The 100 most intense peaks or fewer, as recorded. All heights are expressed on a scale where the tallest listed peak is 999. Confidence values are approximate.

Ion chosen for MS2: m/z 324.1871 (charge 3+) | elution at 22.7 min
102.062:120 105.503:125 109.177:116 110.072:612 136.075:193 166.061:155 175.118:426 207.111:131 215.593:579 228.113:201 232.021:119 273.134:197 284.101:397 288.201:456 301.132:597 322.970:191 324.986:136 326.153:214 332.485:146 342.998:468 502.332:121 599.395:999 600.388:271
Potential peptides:
* AYHPTLLR - almost certain
Mods: none; Calculated mass: 969.5396 Da; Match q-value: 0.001; Protein: Long-chain-fatty-acid--CoA ligase FadD15 (fadD15, O53521); Observed mass: 969.539 Da
Ion assignments:
  110.072 immonium H
  136.075 immonium Y
  175.118 y1
  207.111 a2
  273.134 internal YH-CO
  288.201 y2
  301.132 internal YH
  502.332 y4
  599.395 y5

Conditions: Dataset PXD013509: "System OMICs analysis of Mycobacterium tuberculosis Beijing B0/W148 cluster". Source organism: Mycobacterium tuberculosis. The sample: material: cells; medium: Middlebrook 7H9 with OADC; extract: whole-cell lysate, in-gel trypsin digest. The proteins underwent trypsin digestion. Measured on Q Exactive.